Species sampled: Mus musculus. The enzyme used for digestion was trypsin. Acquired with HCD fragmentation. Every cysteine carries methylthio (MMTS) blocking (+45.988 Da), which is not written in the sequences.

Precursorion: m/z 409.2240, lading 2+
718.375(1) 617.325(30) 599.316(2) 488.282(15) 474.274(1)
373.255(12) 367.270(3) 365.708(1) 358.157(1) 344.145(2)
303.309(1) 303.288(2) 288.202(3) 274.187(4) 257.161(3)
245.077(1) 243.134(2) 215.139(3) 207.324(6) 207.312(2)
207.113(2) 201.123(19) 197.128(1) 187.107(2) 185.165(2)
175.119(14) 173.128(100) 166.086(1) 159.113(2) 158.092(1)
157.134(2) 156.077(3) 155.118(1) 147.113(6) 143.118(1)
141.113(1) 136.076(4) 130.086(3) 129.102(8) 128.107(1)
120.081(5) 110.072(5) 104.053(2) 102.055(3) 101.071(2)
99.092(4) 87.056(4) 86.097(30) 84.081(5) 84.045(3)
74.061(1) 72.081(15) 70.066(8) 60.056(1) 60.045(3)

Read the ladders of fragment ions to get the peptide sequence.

Precursor: m/z 409.2240; charge: 2+; neutral mass: 816.433 Da.

The y series is read from the C-terminus and starts from water plus a proton (19.018):
y1 175.119: +156.101 = R
y2 274.187: +99.068 = V
y3 373.255: +99.068 = V
y4 488.282: +115.027 = D
y5 617.325: +129.043 = E
What remains between the final y ion and the whole peptide (MH+)? 200.12 = a gap that could be L/I + S, or T + V

Together the steps give <200.12>EDVVR, with each open stretch written as its mass.

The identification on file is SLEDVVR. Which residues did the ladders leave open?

200.12: SL, 200.116 by calculation
The peptide's calculated mass is 816.434 Da.

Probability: 99%
Annotation: y1 at 175.119 | y2 at 274.187 | y3 at 373.255 | y4 at 488.282 | y5 at 617.325 | y6++ at 365.708 | b2 at 201.123 | y1-NH3 at 158.092 | y2-NH3 at 257.161 | y5-H2O at 599.316 | a1 at 60.045 | a2 at 173.128 | int. LE-CO at 215.139 | int. LE at 243.134 | int. ED at 245.077 | int. EDV at 344.145 | int. LED at 358.157 | imm. V at 72.081 | imm. E-H2O at 84.045 | imm. L/I at 86.097 | imm. E at 102.055